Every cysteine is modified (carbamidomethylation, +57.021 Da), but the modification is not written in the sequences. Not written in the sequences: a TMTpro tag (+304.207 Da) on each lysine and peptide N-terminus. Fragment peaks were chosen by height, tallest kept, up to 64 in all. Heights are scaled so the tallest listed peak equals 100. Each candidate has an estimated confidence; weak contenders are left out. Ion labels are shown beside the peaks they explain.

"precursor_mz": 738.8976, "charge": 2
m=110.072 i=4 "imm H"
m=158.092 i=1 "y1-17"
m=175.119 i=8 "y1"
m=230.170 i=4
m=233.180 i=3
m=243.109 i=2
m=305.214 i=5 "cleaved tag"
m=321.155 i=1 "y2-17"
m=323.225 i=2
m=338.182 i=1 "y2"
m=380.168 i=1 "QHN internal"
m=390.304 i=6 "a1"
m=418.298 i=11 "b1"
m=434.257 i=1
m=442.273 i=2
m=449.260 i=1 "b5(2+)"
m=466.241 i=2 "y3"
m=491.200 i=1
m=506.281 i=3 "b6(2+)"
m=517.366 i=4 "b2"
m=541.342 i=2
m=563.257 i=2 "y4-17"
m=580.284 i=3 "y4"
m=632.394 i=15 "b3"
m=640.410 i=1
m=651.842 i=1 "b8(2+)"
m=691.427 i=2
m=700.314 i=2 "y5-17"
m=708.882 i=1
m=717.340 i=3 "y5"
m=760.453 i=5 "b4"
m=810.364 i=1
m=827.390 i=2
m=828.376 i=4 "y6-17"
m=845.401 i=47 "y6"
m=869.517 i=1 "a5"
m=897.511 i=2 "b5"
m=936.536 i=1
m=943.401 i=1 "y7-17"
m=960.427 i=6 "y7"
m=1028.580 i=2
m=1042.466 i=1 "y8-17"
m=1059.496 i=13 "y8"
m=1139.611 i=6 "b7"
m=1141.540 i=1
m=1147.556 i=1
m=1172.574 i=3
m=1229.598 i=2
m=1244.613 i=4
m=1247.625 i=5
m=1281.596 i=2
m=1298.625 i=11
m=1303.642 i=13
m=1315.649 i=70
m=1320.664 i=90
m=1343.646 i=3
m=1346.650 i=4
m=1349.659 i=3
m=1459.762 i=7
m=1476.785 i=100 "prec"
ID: IVDQHNQYR
Assignment confidence: 99%
Also possible: none found
Modifications: only the fixed ones | Molecular formula: C58[13C]7H102N18[15N]2O19 | Mass error: +0.1 ppm | Share of listed intensity explained: 52% | Bonds covered: 8 of 8 | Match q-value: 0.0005 | Protein: Peptidase inhibitor 16 (PI16, A0A9F2NPS4) | Location: 35-43 | Organism: Python bivittatus | Neutral mass: 1475.781 Da | Order not shown by the fragments: none

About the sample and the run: The specimen is from Python bivittatus. The sample: material: heart ventricle tissue; mixed: pooled feeding timepoints (TMT multiplex). Protease used: trypsin. The instrument used was Q Exactive HF-X. The peak lists were processed by MaxQuant, which moves fragments of known charge to their 1+ m/z.